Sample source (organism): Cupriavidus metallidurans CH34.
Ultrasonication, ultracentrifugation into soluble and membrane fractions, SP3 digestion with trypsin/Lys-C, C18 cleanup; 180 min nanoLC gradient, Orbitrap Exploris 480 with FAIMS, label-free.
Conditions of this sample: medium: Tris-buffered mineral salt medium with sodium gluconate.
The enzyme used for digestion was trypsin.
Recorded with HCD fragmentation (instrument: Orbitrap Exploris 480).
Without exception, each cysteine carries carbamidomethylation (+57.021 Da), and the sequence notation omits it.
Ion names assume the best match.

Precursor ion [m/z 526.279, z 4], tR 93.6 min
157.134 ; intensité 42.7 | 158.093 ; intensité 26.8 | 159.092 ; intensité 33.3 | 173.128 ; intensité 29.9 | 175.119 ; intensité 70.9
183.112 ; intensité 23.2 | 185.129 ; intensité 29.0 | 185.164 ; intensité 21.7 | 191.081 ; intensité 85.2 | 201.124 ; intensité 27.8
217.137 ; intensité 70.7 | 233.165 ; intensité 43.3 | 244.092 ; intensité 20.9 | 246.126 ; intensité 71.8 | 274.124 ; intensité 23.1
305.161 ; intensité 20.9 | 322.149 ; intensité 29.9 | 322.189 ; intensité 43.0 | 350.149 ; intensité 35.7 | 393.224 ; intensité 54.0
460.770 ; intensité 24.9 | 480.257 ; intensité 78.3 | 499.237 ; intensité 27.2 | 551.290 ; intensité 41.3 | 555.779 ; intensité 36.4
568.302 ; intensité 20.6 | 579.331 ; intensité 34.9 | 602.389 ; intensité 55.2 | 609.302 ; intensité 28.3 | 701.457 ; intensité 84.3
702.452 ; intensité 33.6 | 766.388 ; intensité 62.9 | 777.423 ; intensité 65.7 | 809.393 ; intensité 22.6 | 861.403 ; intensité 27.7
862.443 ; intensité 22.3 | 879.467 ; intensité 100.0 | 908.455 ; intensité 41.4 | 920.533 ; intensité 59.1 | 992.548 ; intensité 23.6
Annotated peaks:
879.467: y8
480.257: y4
175.119: y1
766.388: y7
393.224: y3
322.189: y2
157.134: a2
551.290: y5
555.779: b10²⁺
185.129: b2
158.093: y1-NH3
992.548: y9
862.443: y8-NH3
305.161: y2-NH3
ID: IATAHFFGQHILSQASAFR
Certainty: 99%
Could also be: n/a
Mods: none
Theoretical neutral mass: 2101.0857 Da
Backbone bonds with an ion: 9 of 18
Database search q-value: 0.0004
From protein: 3-methylmercaptopropionyl-CoA dehydrogenase (Rmet_0739, Q1LQF1)
Protein's organism: Cupriavidus metallidurans